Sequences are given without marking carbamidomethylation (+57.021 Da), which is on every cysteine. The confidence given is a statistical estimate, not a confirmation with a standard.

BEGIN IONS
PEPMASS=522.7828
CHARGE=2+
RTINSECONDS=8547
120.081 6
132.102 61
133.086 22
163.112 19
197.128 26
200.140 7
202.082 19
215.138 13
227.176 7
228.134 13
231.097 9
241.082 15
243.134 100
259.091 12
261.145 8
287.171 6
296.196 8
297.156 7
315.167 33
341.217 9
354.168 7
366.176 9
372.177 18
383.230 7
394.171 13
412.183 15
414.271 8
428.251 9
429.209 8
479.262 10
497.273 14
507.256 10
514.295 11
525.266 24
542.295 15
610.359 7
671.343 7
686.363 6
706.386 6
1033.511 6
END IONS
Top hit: ELEIQVGEK (0.70)
Measured neutral mass: 1043.551 Da
Explained peaks: 215.138 -> a2, 243.134 -> b2, 315.167 -> y3-H2O, 341.217 -> internal IQV, 354.168 -> b3-H2O, 372.177 -> b3, 542.295 -> y5-H2O

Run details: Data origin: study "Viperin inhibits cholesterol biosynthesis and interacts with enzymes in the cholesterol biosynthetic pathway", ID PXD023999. Sample: Homo sapiens. Sample conditions: strain: HEK293T; material: cells; genotype: 3x-FLAG-viperin overexpression; treatment: anti-FLAG pull-down; extract: anti-FLAG immunoprecipitation. Digestion of the proteins employed trypsin. Measured on Orbitrap Fusion (HCD).